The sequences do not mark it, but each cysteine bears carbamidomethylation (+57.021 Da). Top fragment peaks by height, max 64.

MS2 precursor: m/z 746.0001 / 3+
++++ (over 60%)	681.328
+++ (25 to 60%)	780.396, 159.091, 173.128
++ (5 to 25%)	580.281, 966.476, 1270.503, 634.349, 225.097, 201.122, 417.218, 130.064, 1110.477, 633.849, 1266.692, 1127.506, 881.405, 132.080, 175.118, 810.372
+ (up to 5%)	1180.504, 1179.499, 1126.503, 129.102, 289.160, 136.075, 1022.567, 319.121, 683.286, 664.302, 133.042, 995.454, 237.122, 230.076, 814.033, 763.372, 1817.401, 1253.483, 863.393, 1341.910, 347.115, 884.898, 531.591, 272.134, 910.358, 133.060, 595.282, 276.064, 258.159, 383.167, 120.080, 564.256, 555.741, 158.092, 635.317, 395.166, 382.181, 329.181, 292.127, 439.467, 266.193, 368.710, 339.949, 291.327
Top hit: TVQEHNTANDCWVTYQNR
Posterior probability: 99%
Molecular formula: C93H138N30O33S
Precursor error: +1.0 ppm
Share of listed intensity explained: 76%
Bond coverage: 14 of 17
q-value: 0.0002
Source protein: Ceramide very long chain fatty acid hydroxylase SCS7 (SCS7, Q03529)
Residues: 16-33
Organism: Saccharomyces cerevisiae
Measured neutral mass: 2234.978 Da
Order not fixed by the main ion series: T1-V2, E4-H5, N6-T7
Assignments: 681.328 = y5; 780.396 = y6; 159.091 = immonium W; 173.128 = a2; 580.281 = y4; 966.476 = y7; 1270.503 = b11; 201.122 = b2; 417.218 = y3; 1110.477 = b10; 881.405 = b8; 175.118 = y1; 810.372 = b7; 1126.503 = y8; 289.160 = y2; 136.075 = immonium Y; 319.121 = int. CW-CO; 664.302 = y5-NH3; 133.042 = immonium C(cam); 995.454 = b9; 230.076 = int. ND; 763.372 = y6-NH3; 1253.483 = b11-NH3; 863.393 = b8-H2O; 347.115 = int. CW; 272.134 = y2-NH3; 595.282 = b5; 276.064 = int. DC; 555.741 = b10 2+; 158.092 = y1-NH3; 395.166 = int. QEH; 329.181 = b3; 292.127 = int. YQ

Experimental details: The material is from Saccharomyces cerevisiae. Sample details: strain: BY4742 derivative; material: purified oligosaccharyltransferase complex; genotype: OST3 complex only (ost6 deletion, OST3 overexpression, OST4-1D4 tag); extract: tryptic peptides, EndoH deglycosylated. Proteolysis: trypsin. For these measurements the instrument was Q Exactive and fragmentation was done by HCD.